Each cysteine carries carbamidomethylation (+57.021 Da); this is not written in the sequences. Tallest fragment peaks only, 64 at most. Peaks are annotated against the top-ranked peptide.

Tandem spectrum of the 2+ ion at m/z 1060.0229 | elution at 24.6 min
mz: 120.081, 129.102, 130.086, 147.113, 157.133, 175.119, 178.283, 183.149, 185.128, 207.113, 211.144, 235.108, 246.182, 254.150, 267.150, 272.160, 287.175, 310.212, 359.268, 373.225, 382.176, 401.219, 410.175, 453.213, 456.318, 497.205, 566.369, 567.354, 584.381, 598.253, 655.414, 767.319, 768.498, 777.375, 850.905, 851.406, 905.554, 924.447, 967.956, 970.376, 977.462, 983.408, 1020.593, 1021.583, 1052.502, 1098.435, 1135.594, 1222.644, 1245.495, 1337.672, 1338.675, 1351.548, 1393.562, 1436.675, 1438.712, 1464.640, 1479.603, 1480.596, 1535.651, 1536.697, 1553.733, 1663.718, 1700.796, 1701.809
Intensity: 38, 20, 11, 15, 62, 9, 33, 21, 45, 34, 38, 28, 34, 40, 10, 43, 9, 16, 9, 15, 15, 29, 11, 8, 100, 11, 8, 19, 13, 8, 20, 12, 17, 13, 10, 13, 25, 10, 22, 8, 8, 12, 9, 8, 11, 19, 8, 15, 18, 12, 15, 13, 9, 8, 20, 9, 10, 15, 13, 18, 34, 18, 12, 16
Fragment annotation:
147.113	y1
246.182	y2
359.268	y3
456.318	y4
584.381	y5
655.414	y6
768.498	y7
905.554	y8
1020.593	y9
1135.594	y10
1222.644	y11
1337.672	y12
1438.712	y13
1553.733	y14
777.375	y14++
1700.796	y15
850.905	y15++
924.447	y16++
967.956	y17++
185.128	b2
272.160	b3
1351.548	b12
1464.640	b13
1535.651	b14
1663.718	b15
129.102	y1-H2O
130.086	y1-NH3
567.354	y5-NH3
1536.697	y14-NH3
254.150	b3-H2O
401.219	b4-H2O
157.133	a2
183.149	int PL-CO
207.113	int SF-CO
211.144	int PL
235.108	int SF
310.212	int PLV
382.176	int SFF
497.205	int SFFD
120.081	immonium F
851.406	y15++ M+1
1338.675	y12 M+1
1701.809	y15 M+1
Suggested sequence: AISFFDTDSDN(deam)HLAQPLVK, probability 99%
Modifications: deamidation on N11; Error: +2.0 ppm; Intensity explained: 80%; Backbone bonds with an ion: 17 of 18; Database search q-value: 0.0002; Source protein: ATP-dependent RNA helicase DDX4 (Ddx4, Q61496); Protein positions: 613-631; Taxon: Mus musculus; Precursor neutral mass: 2118.031 Da; Residues the ladder does not order: A1-I2

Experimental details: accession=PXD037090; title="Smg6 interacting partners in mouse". The biological source of the sample is Mus musculus. Proteins were proteolysed with trypsin. Mass spectrometer LTQ Orbitrap Elite, fragmentation HCD.